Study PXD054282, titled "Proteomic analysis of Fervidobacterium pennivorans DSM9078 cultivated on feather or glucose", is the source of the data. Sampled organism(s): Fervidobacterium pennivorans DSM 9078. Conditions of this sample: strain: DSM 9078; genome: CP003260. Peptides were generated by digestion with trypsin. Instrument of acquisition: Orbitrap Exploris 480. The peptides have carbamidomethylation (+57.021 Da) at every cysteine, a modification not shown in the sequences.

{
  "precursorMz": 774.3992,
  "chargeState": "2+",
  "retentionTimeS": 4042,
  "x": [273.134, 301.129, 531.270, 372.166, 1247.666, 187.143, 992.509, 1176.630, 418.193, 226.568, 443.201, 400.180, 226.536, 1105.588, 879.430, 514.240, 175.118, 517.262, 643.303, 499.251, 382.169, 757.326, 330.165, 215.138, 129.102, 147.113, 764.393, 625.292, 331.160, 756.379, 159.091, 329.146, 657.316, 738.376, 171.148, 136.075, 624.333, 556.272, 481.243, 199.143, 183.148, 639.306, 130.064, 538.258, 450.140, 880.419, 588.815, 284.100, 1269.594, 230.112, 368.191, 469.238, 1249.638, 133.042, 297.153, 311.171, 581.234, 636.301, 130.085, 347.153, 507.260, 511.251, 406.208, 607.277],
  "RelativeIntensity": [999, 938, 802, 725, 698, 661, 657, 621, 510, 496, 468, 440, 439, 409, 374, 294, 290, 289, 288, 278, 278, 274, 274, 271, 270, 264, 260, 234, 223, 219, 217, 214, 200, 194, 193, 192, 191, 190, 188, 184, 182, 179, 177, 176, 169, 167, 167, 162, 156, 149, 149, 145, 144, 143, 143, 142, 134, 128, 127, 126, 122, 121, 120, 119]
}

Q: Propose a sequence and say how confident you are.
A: NWAAILDKETCVK - almost certain

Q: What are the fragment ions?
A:
y1-H2O	129.102
y1-NH3	130.085
Imm-C(cam)	133.042
y1	147.113
Imm-W	159.091
a2	273.134
b2-NH3	284.100
b2	301.129
b3	372.166
y3	406.208
b4	443.201
y4	507.260
y10²⁺	588.815
y11²⁺	624.333
y5	636.301
b11-NH3²⁺	643.303
y6	764.393
y7	879.430
y8	992.509
y9	1105.588
y10	1176.630
y11	1247.666

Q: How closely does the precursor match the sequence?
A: Computed m/z 774.3980, giving +1.6 ppm error.

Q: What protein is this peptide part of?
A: ABC-type dipeptide transport system, periplasmic component (Ferpe_0761, H9UBI5), residues 211 to 223.